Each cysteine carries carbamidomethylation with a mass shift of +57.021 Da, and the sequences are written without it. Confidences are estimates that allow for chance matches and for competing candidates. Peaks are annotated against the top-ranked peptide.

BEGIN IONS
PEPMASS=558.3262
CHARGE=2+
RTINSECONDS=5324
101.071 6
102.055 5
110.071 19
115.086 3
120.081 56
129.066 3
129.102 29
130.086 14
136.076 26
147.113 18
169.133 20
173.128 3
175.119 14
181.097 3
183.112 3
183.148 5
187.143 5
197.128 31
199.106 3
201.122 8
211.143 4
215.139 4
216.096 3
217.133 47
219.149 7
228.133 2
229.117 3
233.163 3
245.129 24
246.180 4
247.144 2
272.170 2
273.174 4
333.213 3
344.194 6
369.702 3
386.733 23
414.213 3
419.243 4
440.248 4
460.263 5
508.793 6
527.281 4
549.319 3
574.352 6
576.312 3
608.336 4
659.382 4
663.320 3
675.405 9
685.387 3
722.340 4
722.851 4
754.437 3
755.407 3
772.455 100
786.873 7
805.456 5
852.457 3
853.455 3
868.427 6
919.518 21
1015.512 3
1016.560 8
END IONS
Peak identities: 101.071: imm(Q), 120.081: imm(F), 129.102: y1-H2O, 130.086: y1-NH3, 147.113: y1, 169.133: a2, 181.097: PT-H2O internal, 187.143: TI-CO internal, 197.128: b2, 199.106: PT internal, 215.139: TI internal, 216.096: QS internal, 217.133: PF-CO internal, 245.129: PF internal, 246.180: y2, 333.213: y3, 344.194: b3, 386.733: y7 2+, 440.248: PTIQ internal, 460.263: y8 2+, 508.793: y9 2+, 527.281: PTIQS internal, 549.319: prec-H2O 2+, 574.352: y5, 675.405: y6, 754.437: y7-H2O, 772.455: y7, 852.457: b8-H2O, 853.455: b8-NH3, 919.518: y8, 1016.560: y9
Possible identities:
#1 VPFPTIQSVK | 0.99
Calculated mass: 1114.6386 Da; Share of listed intensity explained: 73%; Protein match: Carboxypeptidase A1 (Cpa1, Q7TPZ8); Protein positions: 67-76; Organism: Mus musculus

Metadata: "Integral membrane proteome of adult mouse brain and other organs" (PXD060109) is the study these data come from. Organism: Mus musculus. Conditions of this sample: genotype: wild type; material: spleen; extract: integral membrane fraction (carbonate-extracted); time: adult. Digestion enzyme: trypsin.